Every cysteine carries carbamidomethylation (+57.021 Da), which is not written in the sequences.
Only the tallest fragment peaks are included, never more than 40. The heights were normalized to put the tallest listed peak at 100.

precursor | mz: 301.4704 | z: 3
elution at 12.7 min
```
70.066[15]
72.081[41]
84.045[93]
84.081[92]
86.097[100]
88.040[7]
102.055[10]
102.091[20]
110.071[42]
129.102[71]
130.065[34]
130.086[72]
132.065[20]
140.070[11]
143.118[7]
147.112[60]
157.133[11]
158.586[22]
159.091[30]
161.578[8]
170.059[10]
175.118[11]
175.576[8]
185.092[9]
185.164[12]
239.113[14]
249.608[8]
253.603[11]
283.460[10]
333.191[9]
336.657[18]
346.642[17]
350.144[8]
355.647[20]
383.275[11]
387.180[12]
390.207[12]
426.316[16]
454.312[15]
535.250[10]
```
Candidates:
- ETHDSWK - 0.99
Formula: C39H55N11O14
Precursor mass error: -4.0 ppm
Explained intensity: 56%
Backbone bonds with an ion: 5 of 6
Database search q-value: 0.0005
Protein: Inorganic pyrophosphatase (IPP1, P00817)
Organism: Saccharomyces cerevisiae
Labelled peaks: Imm-E-H2O 84.045, Imm-K-NH3 84.081, y1-NH3 130.086, y1-H2O 129.102, y1 147.112, Imm-H 110.071, Imm-W 159.091, y2-NH3(2+) 158.586, y5(2+) 336.657, y6(2+) 387.180, a1 102.055, y4 535.250, y2 333.191, b3-H2O 350.144, b3-H2O(2+) 175.576, Imm-D 88.040

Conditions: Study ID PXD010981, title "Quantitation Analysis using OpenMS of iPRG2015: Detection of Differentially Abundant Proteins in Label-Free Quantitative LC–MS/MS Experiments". Organism: Saccharomyces cerevisiae. Sample conditions: strain: S288c (ATCC 204508); material: tryptic digest of whole cells with spiked-in protein digests; spike-in mixture: sample 1. For digestion, trypsin was used. Instrument = Q Exactive; fragmentation = HCD.